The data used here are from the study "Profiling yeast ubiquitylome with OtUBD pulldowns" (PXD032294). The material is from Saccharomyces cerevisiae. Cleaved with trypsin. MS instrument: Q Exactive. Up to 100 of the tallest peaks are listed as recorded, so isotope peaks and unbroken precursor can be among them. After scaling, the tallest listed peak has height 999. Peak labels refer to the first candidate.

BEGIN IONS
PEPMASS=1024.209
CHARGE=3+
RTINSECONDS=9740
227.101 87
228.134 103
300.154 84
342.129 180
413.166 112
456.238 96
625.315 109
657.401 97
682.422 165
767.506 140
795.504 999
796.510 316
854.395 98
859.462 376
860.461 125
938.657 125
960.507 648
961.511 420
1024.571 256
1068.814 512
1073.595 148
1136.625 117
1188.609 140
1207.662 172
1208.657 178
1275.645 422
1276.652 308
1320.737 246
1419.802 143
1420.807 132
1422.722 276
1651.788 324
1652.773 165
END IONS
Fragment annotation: 657.401 (y5), 859.462 (y7), 960.507 (y8), 1073.595 (y9), 1188.609 (y10), 1275.645 (y11), 1422.722 (y12), 1651.788 (y14), 682.422 (b6), 795.504 (b7), 1136.625 (b10), 1207.662 (b11), 1320.737 (b12), 1419.802 (b13), 767.506 (a7), 227.101 (internal PE), 300.154 (internal EIG), 342.129 (internal PED), 413.166 (internal PEDA), 625.315 (internal PEDALV), 796.510 (b7 iso1), 860.461 (y7 iso1), 961.511 (y8 iso1), 1208.657 (b11 iso1), 1276.652 (y11 iso1), 1420.807 (b13 iso1)
Possible sequences:
- IREIGLLPEDALVNDFSDITSDQLLQR, 0.99
Elemental formula: C134H220N36O46
Calculated monoisotopic mass: 3069.5982 Da
Intensity explained: 83%
Backbone bonds with an ion: 13 of 26
Observed mass: 3069.605 Da
Order taken from the database: I1-L6, P8-D10, N14-D15, S21-D22, Q23-R27